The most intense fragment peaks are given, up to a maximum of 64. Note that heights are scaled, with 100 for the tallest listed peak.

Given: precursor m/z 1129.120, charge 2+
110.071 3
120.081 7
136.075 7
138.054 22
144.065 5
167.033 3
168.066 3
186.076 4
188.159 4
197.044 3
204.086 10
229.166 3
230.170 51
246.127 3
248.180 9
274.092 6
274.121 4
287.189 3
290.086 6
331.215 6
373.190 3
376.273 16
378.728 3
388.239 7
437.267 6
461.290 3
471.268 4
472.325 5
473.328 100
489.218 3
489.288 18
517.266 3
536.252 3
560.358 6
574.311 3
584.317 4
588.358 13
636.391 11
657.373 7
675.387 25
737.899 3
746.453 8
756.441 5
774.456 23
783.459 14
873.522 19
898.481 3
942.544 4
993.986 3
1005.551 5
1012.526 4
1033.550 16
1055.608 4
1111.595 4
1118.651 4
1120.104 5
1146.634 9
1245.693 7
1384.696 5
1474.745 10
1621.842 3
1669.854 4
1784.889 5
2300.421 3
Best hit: [TMT6plex]-TGTVSVVC[Carbamidomethyl]LVNDFYPK[TMT6plex] (99%)
Mods: a TMT 6/10/11-plex tag on the N-terminus, carbamidomethylation on C8 and a TMT 6/10/11-plex tag on K16
Monoisotopic mass: 2256.2230 Da
Share of listed intensity explained: 74%
Order taken from the database: none
Peak identities:
120.081 immonium F
136.075 immonium Y
230.170 tag ion
246.127 internal-C[Carbamidomethyl]L-CO
274.121 internal-C[Carbamidomethyl]L
331.215 b1
373.190 internal-VC[Carbamidomethyl]L
376.273 y1
388.239 b2
461.290 a3
471.268 b3-H2O
473.328 y2
489.288 b3
560.358 a4
588.358 b4
636.391 y3
657.373 b5-H2O
675.387 b5
756.441 b6-H2O
774.456 b6
783.459 y4
873.522 b7
898.481 y5
1005.551 a8
1012.526 y6
1033.550 b8
1111.595 y7
1120.104 prec-H2O(2+)
1146.634 b9
1245.693 b10
1384.696 y9
1621.842 b13
1669.854 y12
1784.889 b14

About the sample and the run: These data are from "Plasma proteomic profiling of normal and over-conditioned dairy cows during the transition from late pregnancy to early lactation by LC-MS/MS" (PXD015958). The biological source of the sample is Bos taurus. Conditions of this sample: strain: Holstein; material: blood plasma. Proteolysis was carried out with trypsin. Note that the instrument was Q Exactive Plus.